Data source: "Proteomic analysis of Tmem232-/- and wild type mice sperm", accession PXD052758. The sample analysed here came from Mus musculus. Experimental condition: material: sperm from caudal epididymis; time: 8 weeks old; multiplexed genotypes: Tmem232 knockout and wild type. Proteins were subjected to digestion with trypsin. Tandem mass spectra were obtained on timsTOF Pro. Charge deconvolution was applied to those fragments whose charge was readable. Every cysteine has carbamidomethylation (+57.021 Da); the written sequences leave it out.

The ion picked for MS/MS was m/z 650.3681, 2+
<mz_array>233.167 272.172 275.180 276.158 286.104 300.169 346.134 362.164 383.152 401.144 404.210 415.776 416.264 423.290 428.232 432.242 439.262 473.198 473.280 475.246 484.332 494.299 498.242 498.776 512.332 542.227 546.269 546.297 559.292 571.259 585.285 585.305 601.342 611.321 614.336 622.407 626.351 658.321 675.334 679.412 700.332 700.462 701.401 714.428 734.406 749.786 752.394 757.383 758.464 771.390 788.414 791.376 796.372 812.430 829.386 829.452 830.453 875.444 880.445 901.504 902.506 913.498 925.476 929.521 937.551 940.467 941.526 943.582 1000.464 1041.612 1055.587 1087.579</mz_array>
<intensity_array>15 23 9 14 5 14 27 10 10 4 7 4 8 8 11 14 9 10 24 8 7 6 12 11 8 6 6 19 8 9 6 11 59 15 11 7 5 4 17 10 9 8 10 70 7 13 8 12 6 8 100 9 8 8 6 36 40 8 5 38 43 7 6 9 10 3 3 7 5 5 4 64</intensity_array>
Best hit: LVWLLEAAQEK
Probability correct: 0.99
Also possible: n/a
Calculated mass: 1298.7234 Da | Mass error: -1.4 ppm | Explained intensity: 33% | Cleavages seen: 8 of 10
What each peak is:
y7: 788.414
y9: 1087.579
y8 iso1: 902.506
y8: 901.504
y5: 546.297
y6: 675.334
y2: 276.158
y10-NH3++: 585.305
y7-NH3: 771.390
y4: 475.246
b4: 512.332
y3: 404.210
a4: 484.332